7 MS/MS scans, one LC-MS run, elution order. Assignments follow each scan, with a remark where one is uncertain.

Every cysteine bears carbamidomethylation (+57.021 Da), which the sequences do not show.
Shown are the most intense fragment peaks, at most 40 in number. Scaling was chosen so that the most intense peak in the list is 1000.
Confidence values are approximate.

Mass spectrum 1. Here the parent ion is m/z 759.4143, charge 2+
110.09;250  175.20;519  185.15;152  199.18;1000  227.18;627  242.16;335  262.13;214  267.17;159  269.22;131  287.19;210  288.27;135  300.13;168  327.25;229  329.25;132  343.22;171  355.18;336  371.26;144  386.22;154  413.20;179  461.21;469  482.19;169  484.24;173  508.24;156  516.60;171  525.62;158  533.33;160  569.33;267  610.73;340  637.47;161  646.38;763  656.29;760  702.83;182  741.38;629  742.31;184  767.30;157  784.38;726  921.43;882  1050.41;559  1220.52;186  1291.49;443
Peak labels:
175.20  y1
482.19  y4
656.29  y6
784.38  y7
921.43  y8
461.21  y8 2+
1050.41  y9
525.62  y9 2+
1220.52  y11
610.73  y11 2+
1291.49  y12
646.38  y12 2+
702.83  y13 2+
227.18  b2
355.18  b4
767.30  y7-NH3
637.47  y12-H2O 2+
199.18  a2
327.25  a4
569.33  y5 or a6
110.09  immonium H
Shortlist:
1. IIAGLEHQSSGHIR, probability 99%
Modified residues: none | Monoisotopic mass: 1516.8110 Da | Error: +2.0 ppm | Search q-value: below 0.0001

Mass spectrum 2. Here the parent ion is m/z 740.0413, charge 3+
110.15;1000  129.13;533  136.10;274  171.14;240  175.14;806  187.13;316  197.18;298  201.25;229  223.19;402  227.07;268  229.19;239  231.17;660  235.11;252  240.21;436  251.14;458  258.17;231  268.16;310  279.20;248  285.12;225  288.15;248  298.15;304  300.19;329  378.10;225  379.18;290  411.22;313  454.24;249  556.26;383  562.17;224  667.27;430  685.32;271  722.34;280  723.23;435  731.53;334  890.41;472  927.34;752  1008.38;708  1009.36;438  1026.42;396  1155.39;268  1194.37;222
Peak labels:
175.14  y1
667.27  y5
1008.38  y8
1155.39  y9
379.18  b3
110.15  immonium H
136.10  immonium Y
1009.36  y8 iso1
Shortlist:
1. KHLPEAIHHFPEDYITDR, probability 90%
Modified residues: none | Monoisotopic mass: 2217.0967 Da | Error: +2.4 ppm | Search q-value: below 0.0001

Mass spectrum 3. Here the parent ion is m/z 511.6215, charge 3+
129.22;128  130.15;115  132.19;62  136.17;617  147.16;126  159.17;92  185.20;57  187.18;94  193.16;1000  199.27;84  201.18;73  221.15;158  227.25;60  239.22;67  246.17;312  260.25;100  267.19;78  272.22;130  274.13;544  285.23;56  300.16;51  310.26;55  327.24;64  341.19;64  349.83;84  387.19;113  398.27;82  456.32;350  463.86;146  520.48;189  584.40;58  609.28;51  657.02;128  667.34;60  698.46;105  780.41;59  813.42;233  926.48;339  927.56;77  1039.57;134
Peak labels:
147.16  y1
260.25  y2
456.32  y4
584.40  y5
698.46  y6
349.83  y6 2+
813.42  y7
272.22  y7 3+
926.48  y8
463.86  y8 2+
1039.57  y9
520.48  y9 2+
657.02  y11 2+
221.15  b2
129.22  y1-H2O
398.27  y7-H2O 2+
193.16  a2
136.17  immonium Y
159.17  immonium W
927.56  y8 iso1
Shortlist:
1. GYSWILDNKPVLK, probability 99%
Modified residues: none | Monoisotopic mass: 1531.8399 Da | Error: +1.8 ppm | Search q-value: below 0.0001

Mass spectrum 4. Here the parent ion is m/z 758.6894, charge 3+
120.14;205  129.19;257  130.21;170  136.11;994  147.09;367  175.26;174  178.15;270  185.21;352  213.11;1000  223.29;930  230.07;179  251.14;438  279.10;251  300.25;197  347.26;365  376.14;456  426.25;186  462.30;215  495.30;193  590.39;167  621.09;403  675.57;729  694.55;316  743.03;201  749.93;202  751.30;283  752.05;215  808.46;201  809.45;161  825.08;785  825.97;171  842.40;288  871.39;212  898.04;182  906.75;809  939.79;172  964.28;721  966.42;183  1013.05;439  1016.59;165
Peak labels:
147.09  y1
347.26  y3
462.30  y4
590.39  y5
842.40  y7
621.09  y11 2+
694.55  y12 2+
751.30  y13 2+
825.08  y14 2+
675.57  y17 3+
251.14  b2
129.19  y1-H2O
906.75  y15 2+ or b15 2+
964.28  y16 2+ or b16 2+
120.14  immonium F
136.11  immonium Y
Shortlist:
1. YSPDYFNFGNVQHDKDTVK, probability 99%
Modified residues: none | Monoisotopic mass: 2273.0389 Da | Error: +3.3 ppm | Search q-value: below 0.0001

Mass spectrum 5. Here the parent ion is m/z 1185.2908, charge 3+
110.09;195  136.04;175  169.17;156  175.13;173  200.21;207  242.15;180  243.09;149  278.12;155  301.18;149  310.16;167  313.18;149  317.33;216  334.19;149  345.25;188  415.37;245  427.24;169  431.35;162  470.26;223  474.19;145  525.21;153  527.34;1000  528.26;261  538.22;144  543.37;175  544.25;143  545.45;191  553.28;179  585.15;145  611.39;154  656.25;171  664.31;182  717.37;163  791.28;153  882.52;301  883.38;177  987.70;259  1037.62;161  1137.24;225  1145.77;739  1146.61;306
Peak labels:
317.33  y3
527.34  y5
664.31  y6
1145.77  y22 2+
334.19  b3
611.39  b5
200.21  y2-H2O
110.09  immonium H
136.04  immonium Y
528.26  y5 iso1
Shortlist:
1. YGIYNQNLQAVPPTGSISYINHATSSIHPIVAK, probability 60%

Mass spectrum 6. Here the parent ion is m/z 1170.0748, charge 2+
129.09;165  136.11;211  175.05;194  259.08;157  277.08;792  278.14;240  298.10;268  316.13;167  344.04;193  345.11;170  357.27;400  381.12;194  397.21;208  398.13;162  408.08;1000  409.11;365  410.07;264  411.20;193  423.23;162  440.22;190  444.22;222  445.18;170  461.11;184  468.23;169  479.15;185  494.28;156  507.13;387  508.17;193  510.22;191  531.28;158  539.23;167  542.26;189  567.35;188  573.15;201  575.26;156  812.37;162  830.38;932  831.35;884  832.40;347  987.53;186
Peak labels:
357.27  y3
444.22  y4
531.28  y5
830.38  y8
277.08  b2
408.08  b3
507.13  b4
129.09  y1-H2O
259.08  b2-H2O
479.15  a4
812.37  y8-H2O or b6-H2O
136.11  immonium Y
409.11  b3 iso1
Shortlist:
1. M[+15.9949]EMVYCLPAELGVPTTSSPLK, probability 85%
Modified residues: oxidation on M1 | Monoisotopic mass: 2338.1259 Da | Error: +3.9 ppm | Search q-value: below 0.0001

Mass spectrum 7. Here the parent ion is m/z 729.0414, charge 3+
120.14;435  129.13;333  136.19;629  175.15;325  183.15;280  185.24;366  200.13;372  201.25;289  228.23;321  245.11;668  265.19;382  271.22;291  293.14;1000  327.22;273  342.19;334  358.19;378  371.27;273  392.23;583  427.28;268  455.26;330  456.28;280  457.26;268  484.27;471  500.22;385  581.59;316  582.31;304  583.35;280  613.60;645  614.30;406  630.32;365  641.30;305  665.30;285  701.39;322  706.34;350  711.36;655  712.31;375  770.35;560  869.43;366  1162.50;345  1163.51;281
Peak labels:
175.15  y1
641.30  y5
770.35  y6
869.43  y7
613.60  y10 2+
293.14  b2
392.23  b3
228.23  y2-H2O
265.19  a2
120.14  immonium F
136.19  immonium Y
Shortlist:
1. YEVIAGVNIPM[+15.9949]LVETFM[+15.9949]AR, probability 90%
Modified residues: oxidation on M11 and oxidation on M17 | Monoisotopic mass: 2184.0959 Da | Error: +3.0 ppm | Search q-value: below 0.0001

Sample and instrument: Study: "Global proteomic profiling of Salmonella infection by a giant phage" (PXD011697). The sample originates from Salmonella phage SPN3US. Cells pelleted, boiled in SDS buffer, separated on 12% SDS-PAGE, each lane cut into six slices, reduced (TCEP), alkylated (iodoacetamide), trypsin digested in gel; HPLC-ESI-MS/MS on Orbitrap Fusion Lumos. Recorded for this sample: material: cells; medium: M9CA medium with glucose. Proteins were cut into peptides with trypsin. For these measurements the instrument was Orbitrap Fusion Lumos. Fragment tolerance: 0.5 m/z.